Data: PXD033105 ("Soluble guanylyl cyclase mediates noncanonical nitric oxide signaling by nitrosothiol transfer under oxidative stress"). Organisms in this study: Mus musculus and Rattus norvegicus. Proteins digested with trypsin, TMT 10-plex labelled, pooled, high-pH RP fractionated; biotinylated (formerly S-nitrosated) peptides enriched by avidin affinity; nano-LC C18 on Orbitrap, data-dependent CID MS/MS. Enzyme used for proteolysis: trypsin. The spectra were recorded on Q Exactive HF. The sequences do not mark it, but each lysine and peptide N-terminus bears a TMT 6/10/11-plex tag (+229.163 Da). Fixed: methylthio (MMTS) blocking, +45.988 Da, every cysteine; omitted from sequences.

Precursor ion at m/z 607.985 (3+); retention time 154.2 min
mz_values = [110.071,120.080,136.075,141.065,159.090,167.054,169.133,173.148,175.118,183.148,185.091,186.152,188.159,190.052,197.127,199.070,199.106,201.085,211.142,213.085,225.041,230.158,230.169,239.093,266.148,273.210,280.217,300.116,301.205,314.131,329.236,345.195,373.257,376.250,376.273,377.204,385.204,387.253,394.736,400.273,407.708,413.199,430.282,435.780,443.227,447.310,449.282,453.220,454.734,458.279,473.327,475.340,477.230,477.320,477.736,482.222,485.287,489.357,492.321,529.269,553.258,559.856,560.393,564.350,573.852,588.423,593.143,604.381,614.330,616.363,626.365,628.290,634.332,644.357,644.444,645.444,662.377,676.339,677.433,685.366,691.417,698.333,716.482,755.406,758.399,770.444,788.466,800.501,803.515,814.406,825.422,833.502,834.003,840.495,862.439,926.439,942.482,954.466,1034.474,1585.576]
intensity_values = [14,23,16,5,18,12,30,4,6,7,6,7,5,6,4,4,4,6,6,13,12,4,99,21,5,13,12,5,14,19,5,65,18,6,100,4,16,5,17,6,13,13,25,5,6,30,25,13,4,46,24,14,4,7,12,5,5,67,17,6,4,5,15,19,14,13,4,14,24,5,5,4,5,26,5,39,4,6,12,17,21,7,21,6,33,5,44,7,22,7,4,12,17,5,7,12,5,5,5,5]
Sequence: DIWNM(+15.99)EPSDLK, probability 99%
Formula: C75[13C]8H130N16[15N]2O25S; Monoisotopic mass: 1820.9384 Da; Explained intensity: 42%; Bond coverage: 9 of 10; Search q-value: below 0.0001; Residues whose order the peaks leave open: M5-E6
Ions assigned: 159.090 = imm(W), 230.169 = cleaved tag, 300.116 = PSD internal, 314.131 = EPS internal, 345.195 = b_1, 376.273 = y_1, 394.736 = y_5++, 413.199 = PSDL internal, 430.282 = a_2, 458.279 = b_2, 489.357 = y_2, 604.381 = y_3, 616.363 = a_3, 644.357 = b_3, 691.417 = y_4, 758.399 = b_4, 788.466 = y_5, 1034.474 = b_6